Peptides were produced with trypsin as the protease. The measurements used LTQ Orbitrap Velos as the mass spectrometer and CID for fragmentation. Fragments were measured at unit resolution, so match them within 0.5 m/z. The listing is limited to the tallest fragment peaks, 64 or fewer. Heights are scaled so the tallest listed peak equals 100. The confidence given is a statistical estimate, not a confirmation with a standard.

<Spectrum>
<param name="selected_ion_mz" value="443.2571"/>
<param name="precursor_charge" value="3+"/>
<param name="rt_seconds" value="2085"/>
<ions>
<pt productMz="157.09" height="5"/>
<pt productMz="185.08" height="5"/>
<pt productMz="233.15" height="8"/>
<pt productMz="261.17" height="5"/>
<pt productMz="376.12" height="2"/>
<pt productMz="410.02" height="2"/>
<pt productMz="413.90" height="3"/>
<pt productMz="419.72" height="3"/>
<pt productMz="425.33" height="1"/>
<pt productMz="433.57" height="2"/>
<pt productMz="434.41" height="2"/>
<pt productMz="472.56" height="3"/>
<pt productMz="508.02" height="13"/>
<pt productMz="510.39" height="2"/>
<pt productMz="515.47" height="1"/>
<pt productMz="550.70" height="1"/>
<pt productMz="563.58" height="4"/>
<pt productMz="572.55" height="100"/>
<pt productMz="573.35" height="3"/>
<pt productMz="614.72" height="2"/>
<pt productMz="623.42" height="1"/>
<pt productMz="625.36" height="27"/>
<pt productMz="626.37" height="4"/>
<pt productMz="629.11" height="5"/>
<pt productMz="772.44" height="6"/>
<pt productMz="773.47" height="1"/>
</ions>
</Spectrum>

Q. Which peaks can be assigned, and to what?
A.
261.17  y(2)
472.56  y(8)++
508.02  y(9)++
572.55  y(10)++
629.11  y(11)++
419.72  y(11)+++
185.08  b(2)
157.09  a(2)

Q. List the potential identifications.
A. ALEALQVVDKNK (99%)

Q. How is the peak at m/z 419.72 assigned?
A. m/z 419.72 corresponds to y(11)+++, i.e. the last 11 residues (LEALQVVDKNK), charge 3+.

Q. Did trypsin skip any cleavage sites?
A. The count is 1, after K10.

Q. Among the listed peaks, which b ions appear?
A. b2.